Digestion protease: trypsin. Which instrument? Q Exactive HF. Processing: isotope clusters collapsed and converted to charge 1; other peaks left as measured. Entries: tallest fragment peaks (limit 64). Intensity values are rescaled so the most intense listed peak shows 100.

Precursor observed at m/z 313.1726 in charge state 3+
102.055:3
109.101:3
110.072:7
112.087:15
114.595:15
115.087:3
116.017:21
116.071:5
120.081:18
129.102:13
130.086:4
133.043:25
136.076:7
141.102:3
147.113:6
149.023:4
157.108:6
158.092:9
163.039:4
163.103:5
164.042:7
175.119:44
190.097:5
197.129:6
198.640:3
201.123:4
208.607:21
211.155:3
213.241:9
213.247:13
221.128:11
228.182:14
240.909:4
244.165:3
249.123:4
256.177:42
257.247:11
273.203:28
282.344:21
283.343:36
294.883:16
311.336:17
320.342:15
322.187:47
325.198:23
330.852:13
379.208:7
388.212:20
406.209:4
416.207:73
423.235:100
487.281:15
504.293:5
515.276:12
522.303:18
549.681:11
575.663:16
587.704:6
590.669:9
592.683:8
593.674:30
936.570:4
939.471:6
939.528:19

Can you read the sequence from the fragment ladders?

Precursor m/z 313.1726 at 3+ works out to 936.496 Da neutral mass.

Take water plus a proton (19.018) as the start and read the y series from the C-terminus:
y1 175.119: +156.101 = R
y2 322.187: +147.068 = F
y3 423.235: +101.048 = T
y4 522.303: +99.068 = V
Difference between MH+ and the last y ion: 415.20 = an unresolved gap

b ladder (N-terminus first), start = proton (1.007):
b2 256.177: +255.170 = a gap consistent with R + V
b3 416.207: +160.030 = C(+57.02)
b4 515.276: +99.069 = V
What is left from the last b ion to MH+ less water: 404.22 = an unresolved gap

These singly charged ions give only part of the sequence: {255.170}C(cam)VTFR.

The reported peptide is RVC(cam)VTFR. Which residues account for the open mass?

The gap of 255.170 is RV, calculated 255.170.
Calculated mass 936.496 Da; observed 936.496 Da.

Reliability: confident, 99%
Fragment ions: y1 = 175.119; y2 = 322.187; y3 = 423.235; y4 = 522.303; b2 = 256.177; b3 = 416.207; b3^2+ = 208.607; b4 = 515.276; y1-18 = 157.108; y1-17 = 158.092; y3-17 = 406.209; y4-18 = 504.293; b2-17^2+ = 120.081; a2 = 228.182; a3 = 388.212; a4 = 487.281; int VT = 201.123; int TF-28 = 221.128; int TF = 249.123; imm R-17 = 112.087; imm C(cam) = 133.043